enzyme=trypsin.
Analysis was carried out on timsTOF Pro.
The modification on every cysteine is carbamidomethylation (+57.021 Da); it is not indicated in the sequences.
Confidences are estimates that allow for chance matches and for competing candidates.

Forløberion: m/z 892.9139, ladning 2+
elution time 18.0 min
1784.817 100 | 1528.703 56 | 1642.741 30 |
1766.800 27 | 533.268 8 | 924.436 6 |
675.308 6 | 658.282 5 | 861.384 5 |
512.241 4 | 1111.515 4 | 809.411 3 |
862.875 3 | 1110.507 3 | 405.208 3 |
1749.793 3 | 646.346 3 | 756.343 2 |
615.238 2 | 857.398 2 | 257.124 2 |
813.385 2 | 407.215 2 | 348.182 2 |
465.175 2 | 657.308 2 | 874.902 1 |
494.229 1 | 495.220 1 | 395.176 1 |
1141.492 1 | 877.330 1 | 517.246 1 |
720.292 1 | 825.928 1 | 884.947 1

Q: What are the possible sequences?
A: AANPGTYWDYIQGGSGK (0.99)

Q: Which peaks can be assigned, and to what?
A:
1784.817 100 parent | 1528.703 56 y14 | 1642.741 30 y15 |
1766.800 27 unknown | 533.268 8 y6 | 924.436 6 y9 |
675.308 6 b7 | 658.282 5 b7-NH3 | 861.384 5 b8 |
512.241 4 b6 | 1111.515 4 y10 M+1 | 809.411 3 y8 |
862.875 3 unknown | 1110.507 3 y10 | 405.208 3 y5 |
1749.793 3 unknown | 646.346 3 y7 | 756.343 2 y14-NH3^2+ |
615.238 2 unknown | 857.398 2 y16^2+ | 257.124 2 b3 |
813.385 2 unknown | 407.215 2 unknown | 348.182 2 y4 |
465.175 2 internal-YWD | 657.308 2 b7-H2O | 874.902 1 unknown |
494.229 1 b6-H2O | 495.220 1 b6-NH3 | 395.176 1 unknown |
1141.492 1 unknown | 877.330 1 unknown | 517.246 1 unknown |
720.292 1 internal-PGTYWD | 825.928 1 unknown | 884.947 1 unknown

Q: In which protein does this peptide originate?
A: Iron-containing alcohol dehydrogenase (Amuc_1911, B2UNK9), residues 111 to 127.